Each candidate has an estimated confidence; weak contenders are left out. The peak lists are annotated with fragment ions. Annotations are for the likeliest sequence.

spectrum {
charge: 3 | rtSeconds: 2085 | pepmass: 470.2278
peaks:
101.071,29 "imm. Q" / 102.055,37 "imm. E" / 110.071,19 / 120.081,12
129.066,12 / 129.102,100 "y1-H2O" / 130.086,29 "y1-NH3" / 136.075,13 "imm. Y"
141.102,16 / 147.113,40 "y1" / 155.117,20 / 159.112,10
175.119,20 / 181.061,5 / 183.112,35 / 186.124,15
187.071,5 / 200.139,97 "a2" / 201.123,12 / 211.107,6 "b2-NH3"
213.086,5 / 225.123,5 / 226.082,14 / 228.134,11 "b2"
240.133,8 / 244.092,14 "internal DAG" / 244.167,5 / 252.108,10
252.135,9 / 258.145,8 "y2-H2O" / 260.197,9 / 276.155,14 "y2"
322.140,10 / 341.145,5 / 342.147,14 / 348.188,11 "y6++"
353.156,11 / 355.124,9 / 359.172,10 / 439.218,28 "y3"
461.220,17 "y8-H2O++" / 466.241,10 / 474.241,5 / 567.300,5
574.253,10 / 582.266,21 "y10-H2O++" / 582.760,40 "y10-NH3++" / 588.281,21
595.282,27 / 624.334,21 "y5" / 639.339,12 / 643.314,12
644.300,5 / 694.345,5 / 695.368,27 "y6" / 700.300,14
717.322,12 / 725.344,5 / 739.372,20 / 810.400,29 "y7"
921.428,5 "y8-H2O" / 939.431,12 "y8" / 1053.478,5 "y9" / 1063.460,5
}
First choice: NLQNEDAGKYEK (prob. 0.99)
Elemental formula: C59H93N17O23
Theoretical neutral mass: 1407.6630 Da
Intensity explained: 56%
Measured neutral mass: 1407.662 Da
Residues whose order the peaks leave open: N1-L2, G8-K9
Looks chimeric with: HNTLEVENNNAR, charge 3, m/z 470.90; its peaks: 175.119 is y1, 252.108 is b2, 353.156 is b3, 466.241 is b4, 474.241 is y4, 588.281 is y5, 595.282 is b5, 694.345 is b6, 717.322 is y6

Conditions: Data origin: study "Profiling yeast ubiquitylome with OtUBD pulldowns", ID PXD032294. Sample origin: Saccharomyces cerevisiae. Yeast grown in YPD to mid-log phase and lysed by cryogrinding with NEM. Lysate was native or urea-denatured, then pulled down with OtUBD or control resin and eluted with glycine pH 2.5. Proteins were MMTS-alkylated, trypsin-digested and analysed by LC-MS/MS on a Q Exactive. Recorded for this sample: material: whole cell lysate, affinity pulldown eluate; medium: YPD; time: mid-exponential phase. Digestion protease: trypsin. The peptides were measured on Q Exactive.